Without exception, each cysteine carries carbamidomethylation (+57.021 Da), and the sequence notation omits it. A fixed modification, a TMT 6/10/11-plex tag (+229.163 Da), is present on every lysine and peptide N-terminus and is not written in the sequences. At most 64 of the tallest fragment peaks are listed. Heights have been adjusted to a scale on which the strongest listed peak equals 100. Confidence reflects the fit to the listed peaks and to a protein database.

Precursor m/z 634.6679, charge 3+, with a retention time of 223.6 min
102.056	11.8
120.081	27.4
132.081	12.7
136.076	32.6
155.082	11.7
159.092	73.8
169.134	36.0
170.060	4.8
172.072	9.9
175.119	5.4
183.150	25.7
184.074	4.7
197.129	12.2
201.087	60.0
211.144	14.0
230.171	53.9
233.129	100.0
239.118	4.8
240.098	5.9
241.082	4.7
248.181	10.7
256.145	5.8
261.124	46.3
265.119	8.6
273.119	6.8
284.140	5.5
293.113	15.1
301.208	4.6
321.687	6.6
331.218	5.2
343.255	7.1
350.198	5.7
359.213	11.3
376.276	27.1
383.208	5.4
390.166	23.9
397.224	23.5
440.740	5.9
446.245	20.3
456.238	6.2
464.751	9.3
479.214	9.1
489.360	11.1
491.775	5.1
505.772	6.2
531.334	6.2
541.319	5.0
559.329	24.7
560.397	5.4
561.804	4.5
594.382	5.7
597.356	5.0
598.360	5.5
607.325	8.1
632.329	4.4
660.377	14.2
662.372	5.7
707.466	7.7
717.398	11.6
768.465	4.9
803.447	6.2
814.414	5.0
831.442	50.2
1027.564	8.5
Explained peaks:
mz,ion
159.092,imm(W)
201.087,y2-H2O
230.171,cleaved tag
831.442,b6
136.076,imm(Y)
559.329,b3
390.166,int(PYE)
397.224,int(WPL)
446.245,b2
660.377,b4
102.056,imm(E)
717.398,b5
359.213,b1
479.214,y4
1027.564,b8
273.119,int(TGN)
803.447,a6
531.334,a3
383.208,int(PVW)
331.218,a1
541.319,b3-H2O
814.414,b6-NH3
First choice: ESLTGNPVWPLPYEA (confidence 0.99)
Calculated monoisotopic mass: 1900.9774 Da
Error: +2.4 ppm
Intensity explained: 47%
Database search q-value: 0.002
Order taken from the database: P7-V8, W9-L11, P12-A15

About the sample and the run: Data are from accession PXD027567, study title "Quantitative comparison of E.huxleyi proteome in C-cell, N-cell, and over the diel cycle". Organism: Emiliania huxleyi. Digestion was done with trypsin. MS instrument: Q Exactive HF | fragmentation: HCD.